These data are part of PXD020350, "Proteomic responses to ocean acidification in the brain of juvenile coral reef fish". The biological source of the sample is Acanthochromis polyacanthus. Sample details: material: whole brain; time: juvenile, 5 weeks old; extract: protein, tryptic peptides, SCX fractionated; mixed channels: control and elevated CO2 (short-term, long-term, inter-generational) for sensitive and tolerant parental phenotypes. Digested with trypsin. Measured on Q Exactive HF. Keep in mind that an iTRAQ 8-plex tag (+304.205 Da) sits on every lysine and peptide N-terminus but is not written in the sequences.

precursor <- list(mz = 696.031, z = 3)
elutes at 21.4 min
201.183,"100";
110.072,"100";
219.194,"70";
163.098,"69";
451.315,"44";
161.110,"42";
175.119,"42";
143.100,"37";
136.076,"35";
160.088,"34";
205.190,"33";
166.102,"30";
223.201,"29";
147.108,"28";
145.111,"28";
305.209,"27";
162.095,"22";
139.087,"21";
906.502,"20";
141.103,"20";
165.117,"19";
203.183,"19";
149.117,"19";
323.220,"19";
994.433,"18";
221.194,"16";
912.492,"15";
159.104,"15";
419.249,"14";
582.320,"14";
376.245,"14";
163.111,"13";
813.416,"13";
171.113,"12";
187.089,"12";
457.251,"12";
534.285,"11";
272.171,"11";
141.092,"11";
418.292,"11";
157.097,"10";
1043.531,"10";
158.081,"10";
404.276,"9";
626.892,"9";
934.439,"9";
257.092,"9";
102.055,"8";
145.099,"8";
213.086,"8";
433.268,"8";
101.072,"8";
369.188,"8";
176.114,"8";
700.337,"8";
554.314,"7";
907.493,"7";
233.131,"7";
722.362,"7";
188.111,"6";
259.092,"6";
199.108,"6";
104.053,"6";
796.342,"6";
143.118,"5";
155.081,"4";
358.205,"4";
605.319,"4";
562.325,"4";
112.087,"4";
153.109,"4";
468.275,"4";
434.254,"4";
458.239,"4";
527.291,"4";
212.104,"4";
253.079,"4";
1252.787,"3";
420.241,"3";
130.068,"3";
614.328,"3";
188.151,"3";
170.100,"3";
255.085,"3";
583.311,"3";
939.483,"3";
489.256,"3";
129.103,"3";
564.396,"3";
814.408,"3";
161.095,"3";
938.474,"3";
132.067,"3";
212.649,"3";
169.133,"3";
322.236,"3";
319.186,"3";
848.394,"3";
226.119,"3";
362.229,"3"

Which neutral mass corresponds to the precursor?
The m/z less the proton mass (1.00728), all multiplied by 3, is 2085.071 Da.

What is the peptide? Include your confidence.
NYPLNHMVLNEAPNR - 99%

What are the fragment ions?
110.072: immonium H, 175.119: y1, 136.076: immonium Y, 906.502: b5, 912.492: y8, 419.249: b1, 582.320: b2, 813.416: y7, 457.251: y4, 1043.531: y9, 102.055: immonium E, 369.188: y3-NH3, 700.337: y6, 554.314: a2, 104.053: immonium M, 112.087: immonium R-NH3, 458.239: int MVLN

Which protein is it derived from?
Bcl-2-like protein 1 (BCL2L1, A0A3Q1GS47), residues 159 to 173.